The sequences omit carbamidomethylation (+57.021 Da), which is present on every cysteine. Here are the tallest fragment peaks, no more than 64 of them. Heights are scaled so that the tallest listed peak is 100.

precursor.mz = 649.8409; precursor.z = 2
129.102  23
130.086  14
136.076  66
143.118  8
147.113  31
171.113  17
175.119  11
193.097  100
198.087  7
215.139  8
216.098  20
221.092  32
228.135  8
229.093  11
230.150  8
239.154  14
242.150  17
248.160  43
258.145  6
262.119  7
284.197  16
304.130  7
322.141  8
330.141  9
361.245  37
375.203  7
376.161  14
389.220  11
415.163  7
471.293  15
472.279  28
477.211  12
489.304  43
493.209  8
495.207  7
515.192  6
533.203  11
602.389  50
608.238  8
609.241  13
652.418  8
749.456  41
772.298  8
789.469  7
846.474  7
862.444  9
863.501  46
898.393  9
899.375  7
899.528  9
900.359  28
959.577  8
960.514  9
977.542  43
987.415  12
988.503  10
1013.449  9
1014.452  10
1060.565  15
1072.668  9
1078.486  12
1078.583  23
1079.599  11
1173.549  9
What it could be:
- GYTNNFIQLTK, 99%
Molecular formula: C59H91N15O18; Calculated monoisotopic mass: 1297.6667 Da; Bond coverage: 9 of 10; Protein match: Phosphodiesterase (g.20970, A0A1B6F756); Residues: 256-266; Order not fixed by the main ion series: G1-Y2
Fragment matches: 193.10 [a2]; 136.08 [immonium Y]; 602.39 [y5]; 863.50 [y7]; 248.16 [y2]; 977.54 [y8]; 489.30 [y4]; 749.46 [y6]; 361.25 [y3]; 221.09 [b2]; 147.11 [y1]; 472.28 [y4-NH3]; 129.10 [y1-H2O]; 1078.58 [y9]; 216.10 [int TN]; 242.15 [int IQ]; 471.29 [y4-H2O]; 376.16 [int NNF]; 130.09 [y1-NH3]; 477.21 [int TNNF]; 533.20 [b5-NH3]; 389.22 [int FIQ]; 229.09 [int NN]; 330.14 [int TNN]; 960.51 [y8-NH3]; 322.14 [b3]; 230.15 [y2-H2O]; 215.14 [int LT]; 304.13 [b3-H2O]; 375.20 [int NFI]; 846.47 [y7-NH3]; 262.12 [int NF]; 198.09 [int TN-H2O]

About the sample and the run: Sample details: organism: Cuerna striata; material: spermatostyles (pooled from several males); extract: SDS-PAGE gel slice, in-gel tryptic digest; fraction: gel slice 2. Protein digestion was performed with trypsin. Analysis was carried out on Orbitrap Fusion Lumos.